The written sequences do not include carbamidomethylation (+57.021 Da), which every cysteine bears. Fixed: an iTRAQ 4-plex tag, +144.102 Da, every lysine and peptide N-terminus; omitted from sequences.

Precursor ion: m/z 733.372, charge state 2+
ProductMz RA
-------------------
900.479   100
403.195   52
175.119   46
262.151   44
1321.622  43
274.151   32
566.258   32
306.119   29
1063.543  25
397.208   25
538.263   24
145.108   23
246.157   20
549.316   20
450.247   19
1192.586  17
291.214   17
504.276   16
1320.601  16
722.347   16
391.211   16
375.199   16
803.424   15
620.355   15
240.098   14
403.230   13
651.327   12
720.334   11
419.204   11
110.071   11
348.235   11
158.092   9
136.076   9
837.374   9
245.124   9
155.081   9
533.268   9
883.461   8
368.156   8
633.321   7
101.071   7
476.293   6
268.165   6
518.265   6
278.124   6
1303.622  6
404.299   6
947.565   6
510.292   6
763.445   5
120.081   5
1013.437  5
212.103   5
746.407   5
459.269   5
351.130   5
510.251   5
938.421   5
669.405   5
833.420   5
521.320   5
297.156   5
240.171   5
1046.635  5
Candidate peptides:
* EEYPGIEIESR (0.90)
Calculated monoisotopic mass: 1464.7218 Da; Bonds covered: 9 of 10; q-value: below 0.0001; Source protein: Migration and invasion enhancer 1 (Mien1, Q9CQ86); Position in protein: 48-58; Precursor neutral mass: 1464.729 Da; Residues the ladder does not order: I8-E9
Peak assignments:
  175.119 y1
  262.151 y2
  504.276 y4
  633.321 y5
  746.407 y6
  803.424 y7
  900.479 y8
  1063.543 y9
  1192.586 y10
  274.151 b1
  403.195 b2
  566.258 b3
  720.334 b5
  833.420 b6
  158.092 y1-NH3
  245.124 y2-NH3
  883.461 y8-NH3
  246.157 a1
  375.199 a2
  538.263 a3
  155.081 internal PG
  268.165 internal PGI
  397.208 internal PGIE
  510.292 internal PGIEI
  136.076 imm Y
  145.108 tag ion

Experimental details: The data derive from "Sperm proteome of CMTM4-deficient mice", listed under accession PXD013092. The sample was prepared from Mus musculus. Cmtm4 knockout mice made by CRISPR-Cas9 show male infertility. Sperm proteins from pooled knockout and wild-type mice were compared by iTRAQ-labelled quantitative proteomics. Recorded for this sample: material: sperm; itraq mix: Cmtm4 knockout and wild type. The protein sample was treated with trypsin for digestion. Data were collected on Q Exactive.